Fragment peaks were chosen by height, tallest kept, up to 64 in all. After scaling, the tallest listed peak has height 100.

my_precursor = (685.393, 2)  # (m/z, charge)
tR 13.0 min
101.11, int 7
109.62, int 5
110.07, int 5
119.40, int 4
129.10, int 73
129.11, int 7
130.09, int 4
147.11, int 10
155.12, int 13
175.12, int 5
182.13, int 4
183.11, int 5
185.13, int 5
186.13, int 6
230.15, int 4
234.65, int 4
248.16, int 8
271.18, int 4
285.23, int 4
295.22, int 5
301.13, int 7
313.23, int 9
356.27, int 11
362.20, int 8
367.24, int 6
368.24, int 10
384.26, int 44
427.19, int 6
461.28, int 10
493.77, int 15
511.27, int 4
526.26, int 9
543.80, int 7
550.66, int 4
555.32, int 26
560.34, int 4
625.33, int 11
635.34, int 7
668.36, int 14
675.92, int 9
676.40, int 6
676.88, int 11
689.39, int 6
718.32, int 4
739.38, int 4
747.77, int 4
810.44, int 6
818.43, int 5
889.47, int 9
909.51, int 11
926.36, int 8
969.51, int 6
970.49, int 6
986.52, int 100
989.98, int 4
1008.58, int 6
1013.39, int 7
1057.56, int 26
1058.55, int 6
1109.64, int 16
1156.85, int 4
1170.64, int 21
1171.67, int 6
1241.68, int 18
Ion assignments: 986.52 (y9), 129.10 (y1-H2O), 384.26 (b4), 1057.56 (y10), 1170.64 (y11), 1241.68 (y12), 493.77 (y9^2), 676.88 (parent-NH3^2), 625.33 (PAEEVV internal), 909.51 (b9), 356.27 (a4), 147.11 (y1), 461.28 (y4), 313.23 (b3), 889.47 (y8), 248.16 (y2), 362.20 (y3), 101.11 (a1), 689.39 (y6), 810.44 (b8), 427.19 (PAEE internal), 969.51 (y9-NH3), 1008.58 (b10), 367.24 (b4-NH3), 185.13 (AL internal), 295.22 (b3-H2O), 183.11 (b2-NH3), 818.43 (y7), 560.34 (y5), 285.23 (a3), 130.09 (y1-NH3), 182.13 (b2-H2O), 230.15 (y2-H2O)
Hits:
1. KALAPAEEVVNTK: 0.99
PTMs: none
Matched intensity: 68%
Bond coverage: 12 of 12
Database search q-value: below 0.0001
Source protein: RNA polymerase sigma factor SigA (sigA, A0A4P6I173)
Residues: 502-514

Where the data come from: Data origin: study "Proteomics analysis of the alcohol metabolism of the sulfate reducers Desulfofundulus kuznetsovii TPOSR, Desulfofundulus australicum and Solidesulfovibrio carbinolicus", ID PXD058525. Proteins were digested with trypsin. Peptides were fragmented with HCD and the spectra were recorded on Orbitrap Exploris 480.